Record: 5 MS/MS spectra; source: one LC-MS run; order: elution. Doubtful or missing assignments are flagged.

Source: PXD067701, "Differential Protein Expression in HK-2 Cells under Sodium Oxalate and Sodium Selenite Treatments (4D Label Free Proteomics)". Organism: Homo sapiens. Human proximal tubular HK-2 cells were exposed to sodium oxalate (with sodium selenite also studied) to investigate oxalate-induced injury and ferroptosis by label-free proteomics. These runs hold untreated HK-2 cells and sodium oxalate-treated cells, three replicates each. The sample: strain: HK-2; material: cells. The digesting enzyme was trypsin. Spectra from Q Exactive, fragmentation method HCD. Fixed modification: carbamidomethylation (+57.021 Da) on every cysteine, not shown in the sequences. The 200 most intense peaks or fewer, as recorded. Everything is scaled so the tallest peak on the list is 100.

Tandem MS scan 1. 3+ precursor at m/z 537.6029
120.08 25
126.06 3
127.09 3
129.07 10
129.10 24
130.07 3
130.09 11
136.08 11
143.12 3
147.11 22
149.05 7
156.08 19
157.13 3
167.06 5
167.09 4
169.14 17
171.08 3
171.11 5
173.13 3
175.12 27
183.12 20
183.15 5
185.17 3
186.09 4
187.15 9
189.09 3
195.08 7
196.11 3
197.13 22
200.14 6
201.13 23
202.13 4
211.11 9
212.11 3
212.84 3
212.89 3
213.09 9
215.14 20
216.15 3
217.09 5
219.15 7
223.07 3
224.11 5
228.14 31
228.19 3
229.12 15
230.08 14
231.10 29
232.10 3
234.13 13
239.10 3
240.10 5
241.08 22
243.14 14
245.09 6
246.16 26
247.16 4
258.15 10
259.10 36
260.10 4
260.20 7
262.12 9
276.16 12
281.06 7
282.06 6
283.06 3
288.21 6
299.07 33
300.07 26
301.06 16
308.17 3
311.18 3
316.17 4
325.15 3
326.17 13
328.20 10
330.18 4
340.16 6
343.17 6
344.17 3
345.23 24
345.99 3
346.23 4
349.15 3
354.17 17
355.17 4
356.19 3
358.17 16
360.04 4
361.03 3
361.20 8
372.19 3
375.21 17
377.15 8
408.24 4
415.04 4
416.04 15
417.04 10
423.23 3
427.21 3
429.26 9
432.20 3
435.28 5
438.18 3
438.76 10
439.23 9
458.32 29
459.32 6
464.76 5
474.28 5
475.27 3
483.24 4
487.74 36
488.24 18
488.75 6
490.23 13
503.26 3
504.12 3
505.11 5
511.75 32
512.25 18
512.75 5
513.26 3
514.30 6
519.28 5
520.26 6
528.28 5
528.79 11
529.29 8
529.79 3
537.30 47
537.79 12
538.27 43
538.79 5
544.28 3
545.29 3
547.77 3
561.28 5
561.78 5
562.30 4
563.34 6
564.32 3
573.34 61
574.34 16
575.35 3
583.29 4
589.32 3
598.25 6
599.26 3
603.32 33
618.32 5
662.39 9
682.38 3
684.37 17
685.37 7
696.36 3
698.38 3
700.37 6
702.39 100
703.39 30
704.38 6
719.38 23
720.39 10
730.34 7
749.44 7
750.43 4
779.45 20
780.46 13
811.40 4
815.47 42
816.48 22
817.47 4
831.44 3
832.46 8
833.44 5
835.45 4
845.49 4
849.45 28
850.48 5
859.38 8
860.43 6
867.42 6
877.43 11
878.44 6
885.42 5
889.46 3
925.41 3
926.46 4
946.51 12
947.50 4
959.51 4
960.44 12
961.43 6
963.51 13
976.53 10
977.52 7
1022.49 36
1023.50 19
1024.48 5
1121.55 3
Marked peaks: 120.08 [imm. F], 156.08 [y1], 201.13 [a2], 202.13 [a2 isotope], 211.11 [b2-H2O], 229.12 [b2], 325.15 [b3-H2O], 343.17 [b3], 490.23 [b4], 511.75 [y8++], 512.25 [y8++ isotope], 512.75 [y8++ 2nd isotope], 513.26 [y8++ 3rd isotope], 561.28 [y9++], 561.78 [y9++ isotope], 696.36 [y5], 811.40 [y6], 1022.49 [y8], 1023.50 [y8 isotope], 1121.55 [y9]
Call: LDNFVPNDRPTWH
Reliability: low, 55%

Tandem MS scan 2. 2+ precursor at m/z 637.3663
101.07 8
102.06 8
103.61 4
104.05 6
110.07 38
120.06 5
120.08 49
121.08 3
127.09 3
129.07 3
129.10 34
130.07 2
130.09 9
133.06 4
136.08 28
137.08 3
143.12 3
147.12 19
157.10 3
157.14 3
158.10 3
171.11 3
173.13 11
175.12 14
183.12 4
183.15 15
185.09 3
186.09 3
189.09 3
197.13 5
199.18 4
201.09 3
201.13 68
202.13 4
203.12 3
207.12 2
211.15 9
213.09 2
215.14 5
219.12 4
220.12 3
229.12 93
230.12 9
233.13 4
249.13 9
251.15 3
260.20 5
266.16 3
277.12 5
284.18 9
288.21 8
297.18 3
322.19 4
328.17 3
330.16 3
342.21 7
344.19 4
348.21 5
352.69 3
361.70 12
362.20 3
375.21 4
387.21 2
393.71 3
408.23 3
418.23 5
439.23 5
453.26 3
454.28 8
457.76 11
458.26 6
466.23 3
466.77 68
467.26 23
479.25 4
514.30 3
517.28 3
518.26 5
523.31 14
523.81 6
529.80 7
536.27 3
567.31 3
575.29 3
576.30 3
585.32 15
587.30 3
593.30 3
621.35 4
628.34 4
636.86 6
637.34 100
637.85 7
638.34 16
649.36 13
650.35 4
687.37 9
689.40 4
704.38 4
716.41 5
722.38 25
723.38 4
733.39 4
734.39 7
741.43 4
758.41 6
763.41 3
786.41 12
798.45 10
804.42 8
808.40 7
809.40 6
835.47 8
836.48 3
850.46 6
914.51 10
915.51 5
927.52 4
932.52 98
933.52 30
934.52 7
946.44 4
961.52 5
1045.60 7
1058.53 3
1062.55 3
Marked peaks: 104.05 [imm. M], 110.07 [imm. H], 129.10 [y1-H2O], 130.09 [y1-NH3], 143.12 [internal-GL-CO], 147.12 [y1], 171.11 [internal-GL], 183.15 [internal-LP-CO], 201.13 [a2], 202.13 [a2 isotope], 211.15 [internal-LP], 229.12 [b2], 230.12 [b2 isotope], 251.15 [internal-LH], 266.16 [y2-H2O], 284.18 [y2], 342.21 [b3], 348.21 [internal-PLH], 361.70 [y6++], 362.20 [y6++ isotope], 418.23 [y7++], 439.23 [b8++], 454.28 [y4], 466.77 [y8++], 479.25 [internal-PLHM], 523.31 [y9++], 523.81 [y9++ isotope], 536.27 [internal-PLHMG], 585.32 [y5], 649.36 [internal-PLHMGL], 689.40 [b6], 722.38 [y6], 723.38 [y6 isotope], 835.47 [y7], 932.52 [y8], 933.52 [y8 isotope], 934.52 [y8 2nd isotope], 1045.60 [y9]
Call: DLLPLHMGLHK
Reliability: high, 99%

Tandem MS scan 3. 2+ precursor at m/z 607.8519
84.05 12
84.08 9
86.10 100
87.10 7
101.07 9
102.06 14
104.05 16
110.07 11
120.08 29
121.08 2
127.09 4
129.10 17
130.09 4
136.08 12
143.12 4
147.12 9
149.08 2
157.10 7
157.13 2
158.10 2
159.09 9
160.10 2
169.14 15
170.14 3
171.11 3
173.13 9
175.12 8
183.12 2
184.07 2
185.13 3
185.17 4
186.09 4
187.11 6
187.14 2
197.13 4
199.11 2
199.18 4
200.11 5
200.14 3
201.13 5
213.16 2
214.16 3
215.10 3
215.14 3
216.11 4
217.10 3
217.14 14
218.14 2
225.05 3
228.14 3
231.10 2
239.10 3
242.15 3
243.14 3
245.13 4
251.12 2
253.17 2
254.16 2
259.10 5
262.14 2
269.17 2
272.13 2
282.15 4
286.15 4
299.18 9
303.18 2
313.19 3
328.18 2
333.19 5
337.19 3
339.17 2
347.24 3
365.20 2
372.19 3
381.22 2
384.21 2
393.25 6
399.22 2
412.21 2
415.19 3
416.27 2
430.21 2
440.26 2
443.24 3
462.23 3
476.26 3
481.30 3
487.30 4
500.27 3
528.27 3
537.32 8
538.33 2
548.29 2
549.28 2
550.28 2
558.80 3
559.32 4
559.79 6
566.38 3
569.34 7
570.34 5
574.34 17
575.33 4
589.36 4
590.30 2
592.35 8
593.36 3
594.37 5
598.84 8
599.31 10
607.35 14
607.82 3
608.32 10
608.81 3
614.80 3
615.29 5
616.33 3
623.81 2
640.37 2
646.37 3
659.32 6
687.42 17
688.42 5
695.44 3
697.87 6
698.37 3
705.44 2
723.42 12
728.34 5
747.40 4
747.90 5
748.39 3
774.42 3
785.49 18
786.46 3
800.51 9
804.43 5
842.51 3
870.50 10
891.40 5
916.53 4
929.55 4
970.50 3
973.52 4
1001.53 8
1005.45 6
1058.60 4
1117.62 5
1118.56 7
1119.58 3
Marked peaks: 84.05 [imm. E-H2O], 86.10 [imm. L/I], 87.10 [imm. L/I isotope], 101.07 [imm. Q], 102.06 [imm. E], 129.10 [a2], 157.10 [b2], 158.10 [y1-NH3], 175.12 [y1], 286.15 [y2-NH3], 303.18 [y2], 415.19 [b4], 416.27 [y3], 487.30 [y4], 500.27 [a5], 528.27 [b5], 574.34 [y5], 575.33 [y5 isotope], 598.84 [p-H2O++], 687.42 [y6], 688.42 [y6 isotope], 800.51 [y7], 929.55 [y8], 1058.60 [y9]
Call: GVEELISALQR
Reliability: fairly high, 90%

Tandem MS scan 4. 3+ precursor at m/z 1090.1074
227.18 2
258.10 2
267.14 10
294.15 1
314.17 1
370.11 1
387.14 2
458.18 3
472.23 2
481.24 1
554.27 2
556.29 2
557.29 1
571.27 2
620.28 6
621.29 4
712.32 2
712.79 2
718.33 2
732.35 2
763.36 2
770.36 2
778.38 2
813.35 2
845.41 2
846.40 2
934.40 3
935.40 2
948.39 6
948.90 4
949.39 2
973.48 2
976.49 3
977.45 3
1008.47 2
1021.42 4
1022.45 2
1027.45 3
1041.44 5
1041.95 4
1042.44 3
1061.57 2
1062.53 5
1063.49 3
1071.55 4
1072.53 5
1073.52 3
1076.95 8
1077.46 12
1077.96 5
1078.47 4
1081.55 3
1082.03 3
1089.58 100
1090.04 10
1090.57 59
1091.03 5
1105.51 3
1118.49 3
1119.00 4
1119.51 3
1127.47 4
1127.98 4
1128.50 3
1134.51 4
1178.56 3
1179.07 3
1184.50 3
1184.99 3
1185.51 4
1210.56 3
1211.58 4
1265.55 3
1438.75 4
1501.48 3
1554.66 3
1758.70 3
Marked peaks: 267.14 [y2], 472.23 [b4], 732.35 [b6], 948.39 [b15++], 948.90 [b15++ isotope], 1021.42 [b8], 1041.44 [b16++], 1076.95 [b17++], 1127.47 [b18++], 1127.98 [b18++ isotope], 1134.51 [b9], 1184.50 [b19++], 1758.70 [b14]
Call: GEERPYCEICEMFGHWATNCNDDETF at M+1
Reliability: fairly high, 90%

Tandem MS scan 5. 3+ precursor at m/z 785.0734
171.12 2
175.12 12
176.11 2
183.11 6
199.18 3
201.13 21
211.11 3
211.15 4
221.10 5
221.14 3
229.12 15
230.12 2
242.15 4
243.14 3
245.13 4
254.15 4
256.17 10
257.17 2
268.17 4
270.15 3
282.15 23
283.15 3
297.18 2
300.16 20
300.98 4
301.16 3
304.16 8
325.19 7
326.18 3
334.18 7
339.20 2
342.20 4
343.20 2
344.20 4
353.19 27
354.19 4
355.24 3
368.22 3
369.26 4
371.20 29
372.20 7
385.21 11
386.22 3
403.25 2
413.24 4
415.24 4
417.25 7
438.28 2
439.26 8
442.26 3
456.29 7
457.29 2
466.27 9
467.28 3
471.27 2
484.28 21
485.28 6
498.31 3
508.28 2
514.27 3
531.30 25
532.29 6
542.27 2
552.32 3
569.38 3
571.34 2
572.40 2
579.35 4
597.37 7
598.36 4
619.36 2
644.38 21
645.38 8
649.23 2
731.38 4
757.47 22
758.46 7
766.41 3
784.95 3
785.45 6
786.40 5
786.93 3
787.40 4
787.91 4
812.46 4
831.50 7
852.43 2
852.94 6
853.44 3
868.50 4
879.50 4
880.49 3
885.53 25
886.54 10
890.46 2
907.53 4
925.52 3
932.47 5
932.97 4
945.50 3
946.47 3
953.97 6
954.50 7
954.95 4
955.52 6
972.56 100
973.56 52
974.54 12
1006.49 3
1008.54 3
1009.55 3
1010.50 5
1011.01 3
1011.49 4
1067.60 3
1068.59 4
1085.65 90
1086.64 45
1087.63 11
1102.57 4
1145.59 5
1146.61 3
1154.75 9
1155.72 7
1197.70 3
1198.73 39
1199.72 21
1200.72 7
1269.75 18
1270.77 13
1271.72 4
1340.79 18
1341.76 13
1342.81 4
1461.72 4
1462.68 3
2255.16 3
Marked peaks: 175.12 [y1], 221.10 [b2], 334.18 [b3], 766.41 [y6], 879.50 [y7], 953.97 [y15++], 1008.54 [y8], 1010.50 [y16++], 1011.01 [y16++ isotope], 1145.59 [y9]
Call: YGIICMEDLIHEIYTVGK[+43.0058]R
Reliability: very low, 30%